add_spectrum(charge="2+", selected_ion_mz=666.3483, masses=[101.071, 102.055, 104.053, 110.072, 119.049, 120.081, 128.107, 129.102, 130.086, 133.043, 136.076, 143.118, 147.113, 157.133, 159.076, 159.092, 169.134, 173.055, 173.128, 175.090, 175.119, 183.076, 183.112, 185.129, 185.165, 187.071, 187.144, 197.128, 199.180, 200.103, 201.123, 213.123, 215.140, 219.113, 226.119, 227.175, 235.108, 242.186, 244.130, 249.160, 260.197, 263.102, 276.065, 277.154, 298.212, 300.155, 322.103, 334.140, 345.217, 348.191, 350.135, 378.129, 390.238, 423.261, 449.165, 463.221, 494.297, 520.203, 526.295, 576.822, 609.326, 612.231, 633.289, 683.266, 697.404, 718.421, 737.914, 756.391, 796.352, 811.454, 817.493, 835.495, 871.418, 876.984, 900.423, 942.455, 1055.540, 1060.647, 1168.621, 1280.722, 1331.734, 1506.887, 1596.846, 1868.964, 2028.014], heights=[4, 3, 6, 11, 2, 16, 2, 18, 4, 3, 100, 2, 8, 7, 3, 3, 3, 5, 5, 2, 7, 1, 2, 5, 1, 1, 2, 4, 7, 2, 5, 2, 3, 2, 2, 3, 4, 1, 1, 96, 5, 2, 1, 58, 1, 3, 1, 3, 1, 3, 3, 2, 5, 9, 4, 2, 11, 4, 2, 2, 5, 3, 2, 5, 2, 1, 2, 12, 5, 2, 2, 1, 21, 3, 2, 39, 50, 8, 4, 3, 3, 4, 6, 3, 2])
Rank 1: YLLADFDAYLK
Confidence: 0.99
Molecular formula: C65H94N12O18; Precursor error: +0.9 ppm; Bonds covered: 10 of 10; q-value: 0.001; Cleavage: one end was not made by the enzyme
Assignments: Imm-F 120.081 | y1-H2O 129.102 | y1-NH3 130.086 | Imm-Y 136.076 | y1 147.113 | int. LA-CO 157.133 | int. AD-CO 159.076 | int. LA 185.129 | int. AD 187.071 | int. LL-CO 199.180 | int. LL 227.175 | int. AY 235.108 | y2-H2O 242.186 | a2 249.160 | y2 260.197 | int. DF 263.102 | b2 277.154 | int. LLA 298.212 | int. LAD 300.155 | int. ADF 334.140 | int. AYL 348.191 | int. DAY 350.135 | int. DFD 378.129 | b3 390.238 | y3 423.261 | int. ADFD 449.165 | y8-NH3^2+ 463.221 | y4 494.297 | y5 609.326 | y6 756.391 | y7 871.418 | y8 942.455 | y9 1055.540 | y10 1168.621

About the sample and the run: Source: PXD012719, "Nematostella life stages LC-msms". The material is from Nematostella vectensis. Enzyme used for proteolysis: trypsin. The data come from Q Exactive. Note that fragments of known charge are reported as if singly charged.